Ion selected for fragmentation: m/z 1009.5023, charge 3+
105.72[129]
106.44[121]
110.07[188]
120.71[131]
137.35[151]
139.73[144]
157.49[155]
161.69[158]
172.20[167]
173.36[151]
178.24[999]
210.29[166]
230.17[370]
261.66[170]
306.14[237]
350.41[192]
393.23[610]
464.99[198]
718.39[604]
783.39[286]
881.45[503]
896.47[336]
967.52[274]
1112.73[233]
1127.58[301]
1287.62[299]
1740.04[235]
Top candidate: [+229.1629]-YFAGN[+0.9840]LASGGAAGATSLC[+57.0215]FVYPLDFAR
Estimated probability: 80%
Ion assignments: 393.23 y3, 718.39 y6, 881.45 y7, 1127.58 y9, 1287.62 y10, 783.39 b5, 896.47 b6, 967.52 b7, 230.17 whole tag

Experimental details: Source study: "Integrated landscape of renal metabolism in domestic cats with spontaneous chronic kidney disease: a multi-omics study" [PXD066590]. Sample species: Felis catus. Experimental condition: material: kidney medulla. Protein cleavage by trypsin. MS instrument: Orbitrap Fusion Lumos.